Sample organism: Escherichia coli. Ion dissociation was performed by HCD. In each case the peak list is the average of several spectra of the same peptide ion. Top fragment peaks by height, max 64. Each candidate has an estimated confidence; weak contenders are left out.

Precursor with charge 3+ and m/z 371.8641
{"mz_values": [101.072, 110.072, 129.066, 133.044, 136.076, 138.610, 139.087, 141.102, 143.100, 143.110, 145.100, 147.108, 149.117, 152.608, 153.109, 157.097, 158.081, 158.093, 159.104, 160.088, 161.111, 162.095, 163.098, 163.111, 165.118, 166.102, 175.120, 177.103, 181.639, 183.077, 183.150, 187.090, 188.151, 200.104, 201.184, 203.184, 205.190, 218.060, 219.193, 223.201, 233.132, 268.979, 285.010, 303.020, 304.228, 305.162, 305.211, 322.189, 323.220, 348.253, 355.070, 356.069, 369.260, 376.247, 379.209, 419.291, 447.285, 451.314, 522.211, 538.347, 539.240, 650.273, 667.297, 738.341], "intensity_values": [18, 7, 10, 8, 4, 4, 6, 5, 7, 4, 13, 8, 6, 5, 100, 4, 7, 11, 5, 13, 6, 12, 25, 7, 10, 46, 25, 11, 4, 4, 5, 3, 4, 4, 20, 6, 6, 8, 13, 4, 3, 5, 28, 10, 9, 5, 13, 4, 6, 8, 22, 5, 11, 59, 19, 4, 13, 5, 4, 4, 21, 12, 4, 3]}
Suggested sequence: (+304.21)-AAQC(+57.02)GFR
ID confidence: confident
Modifications: an iTRAQ 8-plex tag on the N-terminus and carbamidomethylation on C4
Elemental formula: C40[13C]7H76N15[15N]O13S
Monoisotopic mass: 1112.5704 Da
Share of listed intensity explained: 31%
Bond coverage: 6 of 6
From protein: Hydroxypyruvate isomerase (hyi, P30147)
Position in protein: 24-30
Order taken from the database: none
Marked peaks: 175.120 y1 +R; 322.189 y2 +F; 379.209 y3 +G; 539.240 y4 +C(+57.02); 667.297 y5 +Q; 738.341 y6 +A; 376.247 b1 +(+304.21)-A; 447.285 b2 +A; 158.093 y1-NH3; 305.162 y2-NH3; 522.211 y4-NH3; 650.273 y5-NH3; 348.253 a1; 419.291 a2; 101.072 immonium Q; 133.044 immonium C(cam); 305.211 cleaved tag